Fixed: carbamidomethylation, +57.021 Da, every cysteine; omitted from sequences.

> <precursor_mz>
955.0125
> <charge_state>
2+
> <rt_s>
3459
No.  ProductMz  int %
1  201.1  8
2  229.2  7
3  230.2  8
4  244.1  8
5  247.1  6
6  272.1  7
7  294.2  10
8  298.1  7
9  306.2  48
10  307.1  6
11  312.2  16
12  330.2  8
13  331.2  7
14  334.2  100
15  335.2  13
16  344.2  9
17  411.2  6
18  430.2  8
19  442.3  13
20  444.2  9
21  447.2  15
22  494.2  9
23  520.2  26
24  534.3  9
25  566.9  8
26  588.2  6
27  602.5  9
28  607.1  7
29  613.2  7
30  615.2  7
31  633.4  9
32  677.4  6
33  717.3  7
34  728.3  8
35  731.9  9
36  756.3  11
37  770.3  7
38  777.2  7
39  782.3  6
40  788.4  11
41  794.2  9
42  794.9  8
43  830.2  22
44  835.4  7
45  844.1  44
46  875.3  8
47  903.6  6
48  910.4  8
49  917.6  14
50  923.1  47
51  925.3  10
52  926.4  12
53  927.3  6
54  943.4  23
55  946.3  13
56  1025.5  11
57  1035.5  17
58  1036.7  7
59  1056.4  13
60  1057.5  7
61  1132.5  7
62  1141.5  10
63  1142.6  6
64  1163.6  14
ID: FWLSQDKEELLK[+70.0419]VFG [likely, 80%]
Observed mass: 1908.010 Da
Peak identities: 306.2 (a2); 334.2 (b2); 447.2 (b3); 520.2 (y4); 534.3 (b4); 566.9 (y9++); 633.4 (y5); 731.9 (y12++); 777.2 (b6); 788.4 (y13++); 844.1 (b13++); 917.6 (b14++); 946.3 (precursor-H2O++); 1132.5 (y9); 1163.6 (b9)

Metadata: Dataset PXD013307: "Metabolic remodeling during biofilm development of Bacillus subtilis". The biological material was derived from Bacillus subtilis subsp. subtilis NCIB 3610 = ATCC 6051 = DSM 10. Recorded for this sample: strain: NCIB 3610; material: pellicle biofilm cells; time: 28 h. Digest: trypsin. Method used for fragmentation: HCD. Fragment masses are of low resolution, good to about 0.5 m/z.